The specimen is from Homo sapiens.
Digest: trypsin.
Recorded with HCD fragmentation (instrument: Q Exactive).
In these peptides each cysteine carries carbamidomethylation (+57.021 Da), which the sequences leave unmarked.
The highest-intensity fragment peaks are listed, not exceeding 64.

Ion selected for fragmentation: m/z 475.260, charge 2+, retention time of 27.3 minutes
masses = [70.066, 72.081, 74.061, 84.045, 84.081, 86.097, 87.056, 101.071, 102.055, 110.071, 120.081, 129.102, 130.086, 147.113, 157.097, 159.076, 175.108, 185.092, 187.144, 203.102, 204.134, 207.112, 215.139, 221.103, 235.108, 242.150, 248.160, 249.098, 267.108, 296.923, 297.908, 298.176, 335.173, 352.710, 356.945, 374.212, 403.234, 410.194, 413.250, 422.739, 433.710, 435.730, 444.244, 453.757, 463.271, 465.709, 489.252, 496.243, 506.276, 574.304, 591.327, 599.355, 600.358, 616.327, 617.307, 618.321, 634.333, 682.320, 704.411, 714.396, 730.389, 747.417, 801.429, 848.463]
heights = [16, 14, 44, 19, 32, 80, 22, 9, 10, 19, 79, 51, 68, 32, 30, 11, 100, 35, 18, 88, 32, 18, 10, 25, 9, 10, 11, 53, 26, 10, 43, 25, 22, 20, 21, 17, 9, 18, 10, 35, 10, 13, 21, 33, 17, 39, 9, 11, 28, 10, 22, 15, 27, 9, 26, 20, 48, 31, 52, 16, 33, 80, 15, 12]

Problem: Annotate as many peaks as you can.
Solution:
ion	m/z
y1	147.113
y2	204.134
y3	335.173
y4	506.276
y5	634.333
y6	747.417
y6 2+	374.212
y7	848.463
b2	203.102
b4	444.244
y1-H2O	129.102
y1-NH3	130.086
y4-NH3	489.252
y5-NH3	617.307
y6-NH3	730.389
b2-H2O	185.092
b3-H2O	298.176
a1	74.061
a2	175.108
internal-TL-CO	187.144
internal-TL	215.139
internal-LQ	242.150
internal-LQK(carb)	413.250
immonium Q-NH3	84.045
immonium K-NH3	84.081
immonium L/I	86.097
immonium Q	101.071

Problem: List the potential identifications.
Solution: TTLQK(carb)MGK (strong)